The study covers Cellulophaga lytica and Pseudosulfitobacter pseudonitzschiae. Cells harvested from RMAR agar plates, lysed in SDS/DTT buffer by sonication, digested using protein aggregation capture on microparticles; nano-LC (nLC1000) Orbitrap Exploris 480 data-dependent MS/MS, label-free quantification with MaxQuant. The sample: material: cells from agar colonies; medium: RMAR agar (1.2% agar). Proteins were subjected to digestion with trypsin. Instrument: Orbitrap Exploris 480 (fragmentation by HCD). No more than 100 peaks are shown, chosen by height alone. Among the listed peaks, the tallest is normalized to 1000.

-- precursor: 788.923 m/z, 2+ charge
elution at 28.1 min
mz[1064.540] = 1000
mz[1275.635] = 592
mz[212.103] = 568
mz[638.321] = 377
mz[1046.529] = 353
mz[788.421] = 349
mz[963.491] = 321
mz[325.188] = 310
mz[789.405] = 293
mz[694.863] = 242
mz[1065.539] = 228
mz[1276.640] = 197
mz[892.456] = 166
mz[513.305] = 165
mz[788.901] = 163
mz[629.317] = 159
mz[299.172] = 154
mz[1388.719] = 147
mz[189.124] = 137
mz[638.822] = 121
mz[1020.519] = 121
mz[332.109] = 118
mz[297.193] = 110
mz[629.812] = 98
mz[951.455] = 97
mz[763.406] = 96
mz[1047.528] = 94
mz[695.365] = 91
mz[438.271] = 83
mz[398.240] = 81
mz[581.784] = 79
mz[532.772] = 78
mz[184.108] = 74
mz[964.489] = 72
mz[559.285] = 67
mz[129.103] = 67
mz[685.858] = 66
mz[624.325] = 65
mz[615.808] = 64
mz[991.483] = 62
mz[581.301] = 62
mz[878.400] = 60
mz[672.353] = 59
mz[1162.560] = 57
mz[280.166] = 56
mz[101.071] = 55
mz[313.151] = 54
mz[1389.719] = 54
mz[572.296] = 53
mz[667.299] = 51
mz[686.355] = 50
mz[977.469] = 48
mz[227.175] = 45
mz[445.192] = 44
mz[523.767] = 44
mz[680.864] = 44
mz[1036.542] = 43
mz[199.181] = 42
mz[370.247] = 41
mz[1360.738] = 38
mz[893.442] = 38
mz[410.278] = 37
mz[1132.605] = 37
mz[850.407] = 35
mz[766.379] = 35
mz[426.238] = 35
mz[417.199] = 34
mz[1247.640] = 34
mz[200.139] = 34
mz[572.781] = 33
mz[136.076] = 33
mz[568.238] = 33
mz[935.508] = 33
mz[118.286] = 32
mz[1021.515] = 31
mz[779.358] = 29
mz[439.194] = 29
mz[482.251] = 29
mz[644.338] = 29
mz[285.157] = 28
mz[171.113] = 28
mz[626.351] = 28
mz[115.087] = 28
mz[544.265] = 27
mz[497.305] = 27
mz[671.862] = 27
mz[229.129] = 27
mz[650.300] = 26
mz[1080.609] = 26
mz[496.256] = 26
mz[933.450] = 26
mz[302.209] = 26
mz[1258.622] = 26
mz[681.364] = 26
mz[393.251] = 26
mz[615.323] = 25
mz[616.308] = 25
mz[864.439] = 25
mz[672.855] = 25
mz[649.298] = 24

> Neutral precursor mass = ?
It comes to 1575.831 Da, via (m/z − 1.00728) × 2.

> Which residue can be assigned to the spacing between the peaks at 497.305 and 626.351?
Delta = 129.046; match: glutamate (E) (residue mass 129.043).

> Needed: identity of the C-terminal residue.
G = glycine.

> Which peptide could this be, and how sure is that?
1) IGQVVEHEATPNILG [99%]

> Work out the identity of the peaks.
{"189.12": "y2", "302.21": "y3", "513.31": "y5", "171.11": "b2", "299.17": "b3", "398.24": "b4", "497.31": "b5", "626.35": "b6", "763.41": "b7", "892.46": "b8", "963.49": "b9", "482.25": "b9^2", "1064.54": "b10", "532.77": "b10^2", "581.30": "b11^2", "1275.64": "b12", "638.32": "b12^2", "1388.72": "b13", "694.86": "b13^2", "1046.53": "b10-18", "523.77": "b10-18^2", "572.30": "b11-18^2", "572.78": "b11-17^2", "629.32": "b12-18^2", "685.86": "b13-18^2", "370.25": "a4", "1036.54": "a10", "1247.64": "a12", "184.11": "internal PN-28", "199.18": "internal IL-28", "212.10": "internal PN", "227.18": "internal IL", "285.16": "internal GQV", "313.15": "internal TPN", "325.19": "internal PNI", "426.24": "internal TPNI", "438.27": "internal PNIL", "439.19": "internal HEAT", "101.07": "imm Q", "638.82": "b12^2 13C", "686.36": "b13-18^2 13C", "695.37": "b13^2 13C", "964.49": "b9 13C", "1047.53": "b10-18 13C", "1065.54": "b10 13C", "1276.64": "b12 13C", "1389.72": "b13 13C"}

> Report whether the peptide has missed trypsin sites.
Zero.